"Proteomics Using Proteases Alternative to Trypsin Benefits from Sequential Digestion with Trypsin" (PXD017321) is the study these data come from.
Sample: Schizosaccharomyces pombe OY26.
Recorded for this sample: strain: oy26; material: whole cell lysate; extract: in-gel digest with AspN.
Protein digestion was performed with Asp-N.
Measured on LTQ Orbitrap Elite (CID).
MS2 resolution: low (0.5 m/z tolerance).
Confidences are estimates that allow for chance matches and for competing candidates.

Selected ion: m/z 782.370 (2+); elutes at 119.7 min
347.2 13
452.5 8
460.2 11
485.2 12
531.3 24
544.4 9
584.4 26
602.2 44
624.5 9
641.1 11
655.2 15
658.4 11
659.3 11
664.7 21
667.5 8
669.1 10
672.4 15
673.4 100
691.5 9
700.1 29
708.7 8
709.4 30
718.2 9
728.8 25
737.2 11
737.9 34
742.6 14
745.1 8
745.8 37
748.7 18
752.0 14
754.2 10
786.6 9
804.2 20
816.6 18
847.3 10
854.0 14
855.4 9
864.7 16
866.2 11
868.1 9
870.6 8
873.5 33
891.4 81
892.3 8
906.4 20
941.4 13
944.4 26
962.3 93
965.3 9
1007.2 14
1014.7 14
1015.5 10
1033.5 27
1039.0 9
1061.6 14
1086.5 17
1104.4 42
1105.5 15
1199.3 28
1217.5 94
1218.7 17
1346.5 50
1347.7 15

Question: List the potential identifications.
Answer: DSAGTAVASMAAALEAGA
Certainty: 99%

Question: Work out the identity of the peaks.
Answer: y8 or b8 (673.4); b14 (1217.5); y11 (962.3); y10 (891.4); b15 (1346.5); y7 or b7 (602.2); b13 (1104.4); b14-H2O (1199.3); b12 (1033.5); b11-H2O or y11-H2O (944.4); y6 (531.3); y9 (804.2); b13-H2O (1086.5); b13 M+1 (1105.5); b8-H2O or y8-H2O (655.2); y12 (1061.6); y4 (347.2); b6-H2O (485.2); y5 (460.2); y10 M+1 (892.3)

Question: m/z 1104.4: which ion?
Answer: m/z 1104.4 is assigned as b13, that is, the first 13 residues (DSAGTAVASMAAA), charge 1+.